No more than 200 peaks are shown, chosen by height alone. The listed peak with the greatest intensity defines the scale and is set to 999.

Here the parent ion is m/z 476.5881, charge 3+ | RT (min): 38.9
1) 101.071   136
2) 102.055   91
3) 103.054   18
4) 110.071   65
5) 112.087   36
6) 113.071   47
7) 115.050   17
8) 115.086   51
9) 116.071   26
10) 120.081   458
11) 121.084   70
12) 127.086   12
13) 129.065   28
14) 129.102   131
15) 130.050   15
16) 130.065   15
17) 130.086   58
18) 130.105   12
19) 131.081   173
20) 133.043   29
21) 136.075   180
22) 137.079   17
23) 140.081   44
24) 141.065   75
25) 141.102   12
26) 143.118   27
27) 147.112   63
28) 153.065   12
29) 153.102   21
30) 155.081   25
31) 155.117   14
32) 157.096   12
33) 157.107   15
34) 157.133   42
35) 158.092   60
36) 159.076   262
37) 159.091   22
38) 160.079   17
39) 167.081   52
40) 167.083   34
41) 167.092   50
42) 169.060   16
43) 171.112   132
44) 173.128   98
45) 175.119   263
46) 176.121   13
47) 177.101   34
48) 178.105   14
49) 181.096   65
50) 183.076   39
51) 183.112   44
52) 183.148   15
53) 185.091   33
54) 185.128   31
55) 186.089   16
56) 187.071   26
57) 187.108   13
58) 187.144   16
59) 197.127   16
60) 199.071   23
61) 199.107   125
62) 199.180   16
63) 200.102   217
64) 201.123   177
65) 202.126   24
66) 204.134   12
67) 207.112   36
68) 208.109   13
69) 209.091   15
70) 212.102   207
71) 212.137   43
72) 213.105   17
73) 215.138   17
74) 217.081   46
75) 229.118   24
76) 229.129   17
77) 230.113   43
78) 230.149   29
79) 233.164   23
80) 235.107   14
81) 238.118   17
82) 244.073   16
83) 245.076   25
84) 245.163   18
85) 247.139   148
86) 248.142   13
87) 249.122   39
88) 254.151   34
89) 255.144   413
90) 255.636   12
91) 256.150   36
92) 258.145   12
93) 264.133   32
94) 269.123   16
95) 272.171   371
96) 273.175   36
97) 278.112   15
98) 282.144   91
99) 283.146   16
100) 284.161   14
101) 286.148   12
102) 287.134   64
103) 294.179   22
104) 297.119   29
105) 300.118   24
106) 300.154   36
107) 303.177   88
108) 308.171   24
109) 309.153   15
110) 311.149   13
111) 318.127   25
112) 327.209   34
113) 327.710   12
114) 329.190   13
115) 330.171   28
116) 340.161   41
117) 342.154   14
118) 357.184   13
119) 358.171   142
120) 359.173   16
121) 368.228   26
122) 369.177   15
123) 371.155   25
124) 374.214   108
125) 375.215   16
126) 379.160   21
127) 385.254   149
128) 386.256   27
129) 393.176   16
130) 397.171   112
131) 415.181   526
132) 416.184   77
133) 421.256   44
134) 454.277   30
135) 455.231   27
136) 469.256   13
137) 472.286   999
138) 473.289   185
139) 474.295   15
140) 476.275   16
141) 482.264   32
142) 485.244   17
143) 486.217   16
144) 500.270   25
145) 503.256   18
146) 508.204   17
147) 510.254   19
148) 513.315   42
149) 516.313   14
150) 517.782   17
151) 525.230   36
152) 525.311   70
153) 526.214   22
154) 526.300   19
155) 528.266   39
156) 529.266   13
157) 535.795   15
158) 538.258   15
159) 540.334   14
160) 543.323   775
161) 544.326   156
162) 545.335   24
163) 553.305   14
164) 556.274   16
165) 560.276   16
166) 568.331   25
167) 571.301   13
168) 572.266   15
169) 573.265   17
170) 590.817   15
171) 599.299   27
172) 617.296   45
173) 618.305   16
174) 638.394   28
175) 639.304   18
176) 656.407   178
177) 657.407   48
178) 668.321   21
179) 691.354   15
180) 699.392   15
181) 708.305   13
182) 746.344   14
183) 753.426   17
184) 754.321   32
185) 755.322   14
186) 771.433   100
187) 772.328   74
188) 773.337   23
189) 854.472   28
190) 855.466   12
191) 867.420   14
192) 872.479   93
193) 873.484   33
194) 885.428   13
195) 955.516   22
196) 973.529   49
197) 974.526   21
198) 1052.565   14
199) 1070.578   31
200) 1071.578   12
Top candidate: ASAQPTTDLASLPR (confidence 0.99)
Precursor mass error: +0.6 ppm
Backbone bonds with an ion: 12 of 13
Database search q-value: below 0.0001
Organism: Phaeodactylum tricornutum
Measured neutral mass: 1426.742 Da
Stretches of unproven order: A1-S2
Annotated peaks:
- 175.119: y1
- 272.171: y2
- 385.254: y3
- 472.286: y4
- 543.323: y5
- 656.407: y6
- 771.433: y7
- 872.479: y8
- 973.529: y9
- 1070.578: y10
- 535.795: y10++
- 159.076: b2
- 230.113: b3
- 358.171: b4
- 556.274: b6
- 885.428: b9
- 157.107: y1-H2O
- 158.092: y1-NH3
- 255.144: y2-NH3
- 368.228: y3-NH3
- 454.277: y4-H2O
- 525.311: y5-H2O
- 526.300: y5-NH3
- 638.394: y6-H2O
- 753.426: y7-H2O
- 854.472: y8-H2O
- 955.516: y9-H2O
- 1052.565: y10-H2O
- 590.817: y11-H2O++
- 141.065: b2-H2O
- 212.102: b3-H2O
- 340.161: b4-H2O
- 538.258: b6-H2O
- 639.304: b7-H2O
- 867.420: b9-H2O
- 131.081: a2
- 157.133: internal-LA-CO
- 171.112: internal-PT-CO
- 173.128: internal-SL-CO
- 181.096: internal-PT-H2O
- 183.112: internal-SL-H2O
- 185.128: internal-LA
- 199.071: internal-TD-H2O
- 199.107: internal-PT
- 200.102: internal-AQ
- 201.123: internal-SL
- 217.081: internal-TD
- 229.118: internal-DL
- 269.123: internal-SAQ-H2O
- 282.144: internal-PTT-H2O
- 287.134: internal-SAQ
- 300.118: internal-TTD-H2O
- 300.154: internal-PTT
- 318.127: internal-TTD
- 415.181: internal-PTTD
- 528.266: internal-PTTDL
- 599.299: internal-PTTDLA
- 101.071: imm(Q)
- 112.087: imm(R-NH3)
- 160.079: b2 iso1
- 176.121: y1 iso1
- 202.126: internal-SL iso1
- 213.105: b3-H2O iso1
- 256.150: y2-NH3 iso1
- 273.175: y2 iso1
- 283.146: internal-PTT-H2O iso1
- 359.173: b4 iso1
- 386.256: y3 iso1
- 416.184: internal-PTTD iso1
- 473.289: y4 iso1
- 474.295: y4 iso2
- 529.266: internal-PTTDL iso1
- 544.326: y5 iso1
- 657.407: y6 iso1
- 873.484: y8 iso1
- 974.526: y9 iso1
- 1071.578: y10 iso1

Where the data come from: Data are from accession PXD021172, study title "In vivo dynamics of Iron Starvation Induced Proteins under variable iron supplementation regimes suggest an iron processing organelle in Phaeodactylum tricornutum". The sample originates from Phaeodactylum tricornutum. Experimental condition: material: cells. Protease for the digest: trypsin. Data were collected on Q Exactive Plus.